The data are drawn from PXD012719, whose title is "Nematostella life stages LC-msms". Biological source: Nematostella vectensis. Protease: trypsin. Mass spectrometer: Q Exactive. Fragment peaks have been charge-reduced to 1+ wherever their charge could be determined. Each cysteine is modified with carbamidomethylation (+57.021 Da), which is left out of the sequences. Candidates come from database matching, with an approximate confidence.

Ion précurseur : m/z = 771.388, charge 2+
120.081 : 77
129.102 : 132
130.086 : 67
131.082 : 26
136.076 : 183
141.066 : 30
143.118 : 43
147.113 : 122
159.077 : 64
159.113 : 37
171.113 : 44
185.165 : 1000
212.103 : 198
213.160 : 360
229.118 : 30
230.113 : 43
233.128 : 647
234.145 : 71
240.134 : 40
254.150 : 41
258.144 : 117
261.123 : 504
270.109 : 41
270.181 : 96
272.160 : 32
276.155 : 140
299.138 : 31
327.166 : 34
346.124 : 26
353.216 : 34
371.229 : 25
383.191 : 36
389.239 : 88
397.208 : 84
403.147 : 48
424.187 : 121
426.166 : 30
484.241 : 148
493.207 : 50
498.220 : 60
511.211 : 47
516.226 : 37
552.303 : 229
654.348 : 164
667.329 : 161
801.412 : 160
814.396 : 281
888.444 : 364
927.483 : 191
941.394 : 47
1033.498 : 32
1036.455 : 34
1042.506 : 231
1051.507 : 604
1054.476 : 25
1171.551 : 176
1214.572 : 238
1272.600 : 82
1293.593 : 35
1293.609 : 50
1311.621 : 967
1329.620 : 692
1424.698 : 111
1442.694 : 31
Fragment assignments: 185.165 [a2] | 1311.621 [y11-H2O] | 1329.620 [y11] | 213.160 [b2] | 814.396 [y6] | 1042.506 [y8] | 552.303 [y4] | 927.483 [y7] | 136.076 [immonium Y] | 1171.551 [y9] | 667.329 [y5] | 276.155 [y2] | 129.102 [y1-H2O] | 147.113 [y1] | 258.144 [y2-H2O] | 1424.698 [y12-H2O] | 270.181 [b3] | 389.239 [y3] | 1272.600 [y10] | 120.081 [immonium F] | 130.086 [y1-NH3] | 159.077 [GT internal] | 403.147 [GTED internal] | 171.113 [LG internal] | 143.118 [LG-CO internal] | 254.150 [LGT-H2O internal] | 353.216 [b4-H2O] | 272.160 [LGT internal] | 1442.694 [y12] | 141.066 [GT-H2O internal] | 426.166 [FDY internal] | 229.118 [DL internal] | 131.082 [GT-CO internal] | 346.124 [TED internal] | 371.229 [b4]
ID: VLGTEDLFDYIEK, 99%
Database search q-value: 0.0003
Residues whose order the peaks leave open: none